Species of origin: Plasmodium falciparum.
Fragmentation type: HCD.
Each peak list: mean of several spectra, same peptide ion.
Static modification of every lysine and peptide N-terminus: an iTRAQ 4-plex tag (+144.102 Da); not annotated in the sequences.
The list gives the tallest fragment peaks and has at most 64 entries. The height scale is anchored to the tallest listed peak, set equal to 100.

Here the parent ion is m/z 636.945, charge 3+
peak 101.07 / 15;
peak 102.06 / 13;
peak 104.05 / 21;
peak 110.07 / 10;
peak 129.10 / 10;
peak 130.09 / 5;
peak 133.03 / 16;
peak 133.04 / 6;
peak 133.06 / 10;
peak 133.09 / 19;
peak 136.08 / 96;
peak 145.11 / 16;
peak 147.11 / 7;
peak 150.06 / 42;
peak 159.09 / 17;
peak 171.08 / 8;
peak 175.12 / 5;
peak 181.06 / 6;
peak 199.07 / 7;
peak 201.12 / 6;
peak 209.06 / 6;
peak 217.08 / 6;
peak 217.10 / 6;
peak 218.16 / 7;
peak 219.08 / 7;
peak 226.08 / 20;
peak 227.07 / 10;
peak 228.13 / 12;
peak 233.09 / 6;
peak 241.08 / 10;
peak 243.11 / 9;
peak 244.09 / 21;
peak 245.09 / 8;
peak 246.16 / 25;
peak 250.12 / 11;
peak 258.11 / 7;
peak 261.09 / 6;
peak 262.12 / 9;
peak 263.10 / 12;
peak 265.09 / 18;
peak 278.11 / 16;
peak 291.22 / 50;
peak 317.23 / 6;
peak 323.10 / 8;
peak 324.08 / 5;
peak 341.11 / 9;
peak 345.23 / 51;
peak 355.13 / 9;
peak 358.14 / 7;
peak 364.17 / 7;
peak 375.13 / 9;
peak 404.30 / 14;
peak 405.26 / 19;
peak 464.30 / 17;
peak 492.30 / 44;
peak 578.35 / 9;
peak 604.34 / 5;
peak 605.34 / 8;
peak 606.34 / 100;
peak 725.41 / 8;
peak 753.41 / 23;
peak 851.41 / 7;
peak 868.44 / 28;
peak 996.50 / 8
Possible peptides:
1. TVFNFDQENYNQDM (prob. 0.99)
Modifications: only the fixed ones
Elemental formula: C80[13C]3H117N20[15N]O29S
Order not fixed by the main ion series: E8-Q12
Fragment assignments:
peak 101.07 / 15 [immonium Q];
peak 102.06 / 13 [immonium E];
peak 104.05 / 21 [immonium M];
peak 110.07 / 10 [?];
peak 129.10 / 10 [?];
peak 130.09 / 5 [?];
peak 133.03 / 16 [?];
peak 133.04 / 6 [?];
peak 133.06 / 10 [?];
peak 133.09 / 19 [?];
peak 136.08 / 96 [immonium Y];
peak 145.11 / 16 [whole tag];
peak 147.11 / 7 [?];
peak 150.06 / 42 [y1];
peak 159.09 / 17 [?];
peak 171.08 / 8 [?];
peak 175.12 / 5 [?];
peak 181.06 / 6 [?];
peak 199.07 / 7 [?];
peak 201.12 / 6 [?];
peak 209.06 / 6 [?];
peak 217.08 / 6 [?];
peak 217.10 / 6 [?];
peak 218.16 / 7 [a1];
peak 219.08 / 7 [?];
peak 226.08 / 20 [?];
peak 227.07 / 10 [?];
peak 228.13 / 12 [?];
peak 233.09 / 6 [?];
peak 241.08 / 10 [?];
peak 243.11 / 9 [internal-NQ];
peak 244.09 / 21 [internal-DQ];
peak 245.09 / 8 [internal-DQ+i];
peak 246.16 / 25 [b1];
peak 250.12 / 11 [internal-NY-28];
peak 258.11 / 7 [internal-QE];
peak 261.09 / 6 [?];
peak 262.12 / 9 [internal-FN];
peak 263.10 / 12 [internal-FD];
peak 265.09 / 18 [y2];
peak 278.11 / 16 [internal-NY];
peak 291.22 / 50 [?];
peak 317.23 / 6 [a2];
peak 323.10 / 8 [?];
peak 324.08 / 5 [?];
peak 341.11 / 9 [?];
peak 345.23 / 51 [b2];
peak 355.13 / 9 [?];
peak 358.14 / 7 [internal-NQD];
peak 364.17 / 7 [?];
peak 375.13 / 9 [y3-18];
peak 404.30 / 14 [?];
peak 405.26 / 19 [?];
peak 464.30 / 17 [a3];
peak 492.30 / 44 [b3];
peak 578.35 / 9 [a4];
peak 604.34 / 5 [?];
peak 605.34 / 8 [?];
peak 606.34 / 100 [b4];
peak 725.41 / 8 [a5];
peak 753.41 / 23 [b5];
peak 851.41 / 7 [b6-17];
peak 868.44 / 28 [b6];
peak 996.50 / 8 [b7]